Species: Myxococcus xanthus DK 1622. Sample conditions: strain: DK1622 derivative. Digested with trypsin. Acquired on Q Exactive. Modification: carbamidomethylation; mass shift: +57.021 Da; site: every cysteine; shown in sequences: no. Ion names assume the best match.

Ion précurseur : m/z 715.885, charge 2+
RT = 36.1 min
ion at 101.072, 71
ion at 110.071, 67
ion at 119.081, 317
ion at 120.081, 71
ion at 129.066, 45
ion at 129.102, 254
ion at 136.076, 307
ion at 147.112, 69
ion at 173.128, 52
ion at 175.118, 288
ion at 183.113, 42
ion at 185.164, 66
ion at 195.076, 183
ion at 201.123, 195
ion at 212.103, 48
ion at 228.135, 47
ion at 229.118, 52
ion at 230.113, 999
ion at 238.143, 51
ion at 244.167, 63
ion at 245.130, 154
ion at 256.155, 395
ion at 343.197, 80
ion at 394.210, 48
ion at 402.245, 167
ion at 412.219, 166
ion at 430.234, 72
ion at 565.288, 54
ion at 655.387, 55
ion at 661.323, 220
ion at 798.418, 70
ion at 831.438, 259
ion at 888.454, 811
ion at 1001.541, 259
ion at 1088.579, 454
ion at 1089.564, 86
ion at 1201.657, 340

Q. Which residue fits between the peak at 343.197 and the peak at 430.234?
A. Taking the difference yields 87.037, in agreement with serine (S), residue mass 87.032.

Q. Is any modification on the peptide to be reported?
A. No, none to report.

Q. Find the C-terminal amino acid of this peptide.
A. It is arginine (R).

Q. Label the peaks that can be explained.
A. 175.118 = y1 +R, 402.245 = y3 +QV, 661.323 = y6 +SGD, 831.438 = y8 +GL, 888.454 = y9 +G, 1001.541 = y10 +L, 1088.579 = y11 +S, 1201.657 = y12 +L, 230.113 = b2 +TQ, 343.197 = b3 +L, 430.234 = b4 +S, 212.103 = b2-H2O, 412.219 = b4-H2O, 173.128 = int. LS-CO, 183.113 = int. LS-H2O, 201.123 = int. LS, 228.135 = int. QV, 101.072 = Q immonium

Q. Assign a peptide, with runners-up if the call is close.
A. TQLSLGGLSGDQVR (0.99)

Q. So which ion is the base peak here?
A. At m/z 230.113: b2, corresponding to the first 2 residues (TQ), charge 1+.

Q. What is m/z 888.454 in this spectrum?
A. The signal at m/z 888.454 corresponds to y9, namely the last 9 residues (GGLSGDQVR), charge 1+.

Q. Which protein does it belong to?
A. TonB family protein (MXAN_1688, Q1DBN3), residues 256 to 269.

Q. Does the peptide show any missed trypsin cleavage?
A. No, none.